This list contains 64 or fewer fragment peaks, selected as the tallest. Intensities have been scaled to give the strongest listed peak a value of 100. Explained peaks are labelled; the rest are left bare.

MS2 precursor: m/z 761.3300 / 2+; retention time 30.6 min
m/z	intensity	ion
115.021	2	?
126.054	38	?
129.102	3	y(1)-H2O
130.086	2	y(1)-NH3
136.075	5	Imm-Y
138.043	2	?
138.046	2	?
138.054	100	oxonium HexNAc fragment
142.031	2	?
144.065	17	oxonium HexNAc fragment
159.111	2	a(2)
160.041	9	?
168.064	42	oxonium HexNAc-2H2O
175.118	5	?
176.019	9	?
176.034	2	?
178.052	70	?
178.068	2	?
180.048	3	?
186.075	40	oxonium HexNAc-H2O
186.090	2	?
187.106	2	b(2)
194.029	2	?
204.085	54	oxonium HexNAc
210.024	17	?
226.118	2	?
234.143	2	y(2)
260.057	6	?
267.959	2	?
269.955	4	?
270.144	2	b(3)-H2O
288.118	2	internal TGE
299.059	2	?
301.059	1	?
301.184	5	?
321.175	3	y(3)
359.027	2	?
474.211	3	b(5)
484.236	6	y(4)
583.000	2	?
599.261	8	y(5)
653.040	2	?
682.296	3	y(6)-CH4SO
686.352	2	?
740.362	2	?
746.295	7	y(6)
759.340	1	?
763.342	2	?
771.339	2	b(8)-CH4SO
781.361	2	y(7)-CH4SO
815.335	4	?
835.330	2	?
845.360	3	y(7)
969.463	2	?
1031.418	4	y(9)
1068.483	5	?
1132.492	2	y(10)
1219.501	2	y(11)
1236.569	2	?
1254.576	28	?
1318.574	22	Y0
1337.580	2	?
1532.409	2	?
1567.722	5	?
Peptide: VSTGEVM(+15.99)DYSSK with O-linked sugar of composition HexNAc1 (+203.079 Da) (unlocalised)
Probability correct: 90%
Precursor neutral mass: 1520.645 Da

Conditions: Sample details: organism: Rattus norvegicus. Enzyme used for proteolysis: trypsin. Instrument: Q Exactive, HCD.